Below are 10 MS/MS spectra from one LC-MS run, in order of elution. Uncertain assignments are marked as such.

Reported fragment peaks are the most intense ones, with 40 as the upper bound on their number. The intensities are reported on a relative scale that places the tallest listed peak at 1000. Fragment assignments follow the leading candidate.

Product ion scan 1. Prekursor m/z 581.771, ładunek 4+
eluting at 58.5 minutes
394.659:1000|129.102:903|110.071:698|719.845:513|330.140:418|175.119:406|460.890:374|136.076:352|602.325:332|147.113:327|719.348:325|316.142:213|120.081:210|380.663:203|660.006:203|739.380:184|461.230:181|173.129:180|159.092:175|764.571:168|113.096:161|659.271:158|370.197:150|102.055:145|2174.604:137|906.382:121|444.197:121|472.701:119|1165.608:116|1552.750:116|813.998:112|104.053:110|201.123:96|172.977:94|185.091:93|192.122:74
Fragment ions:
Imm-E: 102.055
Imm-H: 110.071
Imm-Y: 136.076
y1: 175.119
b4²⁺: 330.140
y6²⁺: 370.197
b5²⁺: 394.659
b6²⁺: 444.197
y12³⁺: 460.890
b7²⁺: 472.701
y5: 602.325
b4: 659.271
y13²⁺: 719.348
y13²⁺ 13C: 719.845
y6: 739.380
First choice: (ac)-RYC(cam)HEVGPC(cam)AEALHAQVER, outside chance, 35%

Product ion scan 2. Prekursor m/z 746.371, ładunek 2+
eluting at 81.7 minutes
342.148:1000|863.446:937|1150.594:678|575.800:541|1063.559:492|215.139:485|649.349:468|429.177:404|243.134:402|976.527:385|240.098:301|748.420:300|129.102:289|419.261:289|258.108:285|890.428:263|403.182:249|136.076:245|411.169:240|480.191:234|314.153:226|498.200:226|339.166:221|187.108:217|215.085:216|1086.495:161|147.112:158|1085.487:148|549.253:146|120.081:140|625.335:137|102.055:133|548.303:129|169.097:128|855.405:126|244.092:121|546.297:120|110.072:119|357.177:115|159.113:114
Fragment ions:
Imm-E: 102.055
y1-H2O: 129.102
y1: 147.112
internal VS-CO: 159.113
internal VS-H2O: 169.097
internal VS: 187.108
a2: 215.085
a3: 314.153
b3: 342.148
internal SSLD: 403.182
b4-H2O: 411.169
y4: 419.261
b4: 429.177
b5-H2O: 498.200
y5: 548.303
y11²⁺: 575.800
y12²⁺: 625.335
y6: 649.349
y7: 748.420
y8: 863.446
y9: 976.527
y10: 1063.559
y11: 1150.594
First choice: C(pyrocam)VVSSLDVTESGKK, favoured, 75%

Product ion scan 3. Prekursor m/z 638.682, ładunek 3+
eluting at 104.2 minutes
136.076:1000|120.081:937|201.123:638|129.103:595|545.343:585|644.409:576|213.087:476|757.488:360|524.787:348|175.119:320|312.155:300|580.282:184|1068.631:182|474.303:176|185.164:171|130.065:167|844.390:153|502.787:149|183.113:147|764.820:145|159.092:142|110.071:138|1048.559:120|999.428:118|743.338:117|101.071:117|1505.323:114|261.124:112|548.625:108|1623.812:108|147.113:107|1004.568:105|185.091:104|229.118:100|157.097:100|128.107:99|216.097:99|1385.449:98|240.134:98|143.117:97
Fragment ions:
Imm-H: 110.071
Imm-Y: 136.076
y1: 175.119
internal PDV: 312.155
y4: 474.303
y5: 545.343
b6: 580.282
y6: 644.409
b7: 743.338
y7: 757.488
b8: 844.390
y10: 1068.631
First choice: GHSNIAYTPDVIVASVLR picked at isotope +2, probable, 90%
Monoisotopic mass: 1911.0214 Da
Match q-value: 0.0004

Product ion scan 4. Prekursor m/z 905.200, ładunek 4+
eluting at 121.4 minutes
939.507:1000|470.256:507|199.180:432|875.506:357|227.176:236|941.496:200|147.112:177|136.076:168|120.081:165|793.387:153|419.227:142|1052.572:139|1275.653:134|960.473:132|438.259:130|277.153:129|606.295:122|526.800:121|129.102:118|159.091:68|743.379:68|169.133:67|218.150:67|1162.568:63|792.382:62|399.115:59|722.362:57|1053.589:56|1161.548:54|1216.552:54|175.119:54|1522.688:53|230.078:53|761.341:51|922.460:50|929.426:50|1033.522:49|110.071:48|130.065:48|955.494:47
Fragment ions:
Imm-H: 110.071
y1-H2O: 129.102
Imm-Y: 136.076
y1: 147.112
Imm-W: 159.091
a2: 199.180
y2: 218.150
b2: 227.176
internal DN: 230.078
internal YL: 277.153
y8-CH4SO²⁺: 438.259
y8²⁺: 470.256
y9²⁺: 526.800
internal PVM(ox)QHL: 722.362
y6: 743.379
y20³⁺: 792.382
y8-CH4SO: 875.506
b8: 929.426
y8: 939.507
y9: 1052.572
b21-H2O²⁺: 1216.552
First choice: ILDNGEWTPTLQHYLSYSEDSLLPVM(ox)QHLAK picked at isotope +3, favoured, 70%; ILDN(deam)GEWTPTLQHYLSYSEDSLLPVM(ox)QHLAK picked at isotope +2, outside chance, 15%

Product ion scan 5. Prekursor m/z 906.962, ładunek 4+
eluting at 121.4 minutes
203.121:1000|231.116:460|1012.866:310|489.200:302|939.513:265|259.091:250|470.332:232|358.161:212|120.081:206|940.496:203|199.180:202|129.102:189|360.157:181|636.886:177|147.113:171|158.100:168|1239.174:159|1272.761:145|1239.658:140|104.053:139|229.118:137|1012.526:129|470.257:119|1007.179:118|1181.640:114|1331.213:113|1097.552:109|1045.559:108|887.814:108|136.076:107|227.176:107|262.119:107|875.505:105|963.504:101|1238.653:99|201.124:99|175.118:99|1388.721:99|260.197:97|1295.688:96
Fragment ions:
Imm-M: 104.053
Imm-F: 120.081
y1-H2O: 129.102
y1: 147.113
internal LL-CO: 199.180
internal LS: 201.124
a2: 203.121
internal LL: 227.176
internal VE: 229.118
b2: 231.116
internal EE: 259.091
y2: 260.197
internal FN: 262.119
internal VEE: 358.161
b3: 360.157
y4: 470.332
b4: 489.200
y11²⁺: 636.886
y26³⁺: 1012.866
y21²⁺: 1238.653
y11: 1272.761
First choice: MVEEVFNN(deam)AIDC(cam)LSDEDKKLPQVEHVLPLLK picked at isotope +1, uncertain, 40%; MVEEVFN(deam)NAIDC(cam)LSDEDKKLPQVEHVLPLLK picked at isotope +1, uncertain, 40%; MVEEVFNNAIDC(cam)LSDEDKKLPQVEHVLPLLK picked at isotope +2, outside chance, 5%

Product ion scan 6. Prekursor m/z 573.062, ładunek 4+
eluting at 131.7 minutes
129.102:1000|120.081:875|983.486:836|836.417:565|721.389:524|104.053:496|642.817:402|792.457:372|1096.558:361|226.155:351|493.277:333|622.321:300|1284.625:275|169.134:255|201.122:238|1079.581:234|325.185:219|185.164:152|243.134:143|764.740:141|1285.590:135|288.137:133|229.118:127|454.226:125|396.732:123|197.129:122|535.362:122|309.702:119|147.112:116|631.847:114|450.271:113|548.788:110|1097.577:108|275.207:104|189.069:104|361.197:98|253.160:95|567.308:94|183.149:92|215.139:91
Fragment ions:
Imm-M: 104.053
Imm-F: 120.081
y1-H2O: 129.102
y1: 147.112
internal PV-CO: 169.134
a2: 183.149
internal GM: 189.069
internal PV: 197.129
internal VE-CO: 201.122
internal EL-CO: 215.139
internal PK: 226.155
internal VE: 229.118
internal EL: 243.134
y2: 275.207
internal VGM: 288.137
internal PVQ: 325.185
y6²⁺: 361.197
b7²⁺: 396.732
internal PVQE: 454.226
y4: 493.277
b5: 535.362
y9²⁺: 548.788
internal PVQEL: 567.308
y5: 622.321
y11²⁺: 642.817
y6: 721.389
b7: 792.457
y7: 836.417
y8: 983.486
y9: 1096.558
y11: 1284.625
First choice: LPKPVQELVGMIFDVESMKK picked at isotope +1, secure, 99%
Monoisotopic mass: 2287.2320 Da
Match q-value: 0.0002

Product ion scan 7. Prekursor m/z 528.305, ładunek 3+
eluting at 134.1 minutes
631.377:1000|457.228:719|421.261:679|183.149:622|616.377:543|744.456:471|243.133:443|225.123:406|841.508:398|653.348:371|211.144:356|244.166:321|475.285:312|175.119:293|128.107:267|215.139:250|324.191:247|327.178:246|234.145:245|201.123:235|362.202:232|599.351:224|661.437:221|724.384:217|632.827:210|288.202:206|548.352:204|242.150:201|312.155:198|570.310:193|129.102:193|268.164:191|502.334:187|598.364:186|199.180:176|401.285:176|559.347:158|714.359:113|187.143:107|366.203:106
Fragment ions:
a1: 128.107
y1-H2O: 129.102
internal PL-CO: 183.149
internal PL: 211.144
a2: 215.139
b2-H2O: 225.123
y2: 234.145
internal LQ: 242.150
b2: 243.133
internal PLG: 268.164
b3-H2O: 324.191
y3: 362.202
y8²⁺: 421.261
b4: 457.228
y4: 475.285
b5: 570.310
y6: 631.377
b6-H2O: 653.348
b7-H2O: 724.384
y7: 744.456
y8: 841.508
First choice: (ac)-LSVDLTAPLGVLQSK, probable, 90%
Monoisotopic mass: 1581.8978 Da
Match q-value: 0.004

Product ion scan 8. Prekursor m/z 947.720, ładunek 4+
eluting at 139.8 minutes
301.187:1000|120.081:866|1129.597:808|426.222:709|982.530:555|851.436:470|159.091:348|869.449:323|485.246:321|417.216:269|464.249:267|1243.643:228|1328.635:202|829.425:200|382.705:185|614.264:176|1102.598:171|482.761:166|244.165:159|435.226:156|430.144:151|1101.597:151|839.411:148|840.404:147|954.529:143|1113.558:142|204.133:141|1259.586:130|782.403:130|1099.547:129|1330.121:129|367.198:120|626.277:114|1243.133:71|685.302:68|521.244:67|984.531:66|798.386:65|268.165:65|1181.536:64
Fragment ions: none made
First choice: no reliable match

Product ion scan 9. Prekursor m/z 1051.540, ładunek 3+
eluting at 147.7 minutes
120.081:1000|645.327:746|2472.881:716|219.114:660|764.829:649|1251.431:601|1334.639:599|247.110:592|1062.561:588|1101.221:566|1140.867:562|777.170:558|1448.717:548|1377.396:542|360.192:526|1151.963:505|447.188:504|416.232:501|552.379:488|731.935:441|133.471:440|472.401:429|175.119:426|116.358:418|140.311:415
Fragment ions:
Imm-F: 120.081
y1: 175.119
a2: 219.114
b2: 247.110
b3: 360.192
b6: 645.327
y10: 1062.561
y13: 1334.639
y14: 1448.717
First choice: M(ox)VLDAVTLNNLEIFLNGTNGSTEGTLLER picked at isotope +2, favoured, 80%

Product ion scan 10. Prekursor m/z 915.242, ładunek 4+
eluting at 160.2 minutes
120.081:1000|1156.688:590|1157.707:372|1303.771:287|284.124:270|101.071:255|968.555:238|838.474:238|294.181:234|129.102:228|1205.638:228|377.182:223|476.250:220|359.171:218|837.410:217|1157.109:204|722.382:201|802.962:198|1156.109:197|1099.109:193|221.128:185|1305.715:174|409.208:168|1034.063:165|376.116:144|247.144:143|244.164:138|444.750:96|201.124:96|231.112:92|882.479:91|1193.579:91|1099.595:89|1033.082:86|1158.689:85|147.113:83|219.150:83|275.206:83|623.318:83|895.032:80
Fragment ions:
Imm-Q: 101.071
Imm-F: 120.081
y1-H2O: 129.102
y1: 147.113
internal TV: 201.124
internal VF-CO: 219.150
a2: 221.128
b2-H2O: 231.112
y6³⁺: 244.164
internal VF: 247.144
y2: 275.206
b3-H2O: 359.171
internal DME: 376.116
b3: 377.182
b4: 476.250
b5: 623.318
b6: 722.382
y14²⁺: 802.962
b7: 837.410
y15²⁺: 838.474
y16²⁺: 895.032
y17²⁺: 968.555
y18²⁺: 1033.082
y20²⁺: 1156.109
y10: 1156.688
y21²⁺: 1205.638
y11: 1303.771
y23²⁺: 1305.715
First choice: FTQVFVDPLTVVDMEFIASTLFPTIDKDIVKK picked at isotope +1, secure, 99%
Monoisotopic mass: 3655.9463 Da
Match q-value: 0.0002

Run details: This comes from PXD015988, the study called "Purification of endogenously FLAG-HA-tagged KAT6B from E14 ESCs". Sample source (organism): Mus musculus. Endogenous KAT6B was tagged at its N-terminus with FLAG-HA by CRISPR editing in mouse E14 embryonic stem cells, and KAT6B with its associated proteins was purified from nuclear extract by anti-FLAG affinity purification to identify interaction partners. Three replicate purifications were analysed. The sample: strain: E14 embryonic stem cells; material: nuclear extract; genotype: endogenous N-terminal FLAG-HA-tagged Kat6b; treatment: FLAG affinity purification, bait KAT6B; extract: anti-FLAG pull-down eluate, in-gel trypsin digest. Proteolysis: trypsin. Run on Orbitrap Fusion Lumos, fragmented with HCD.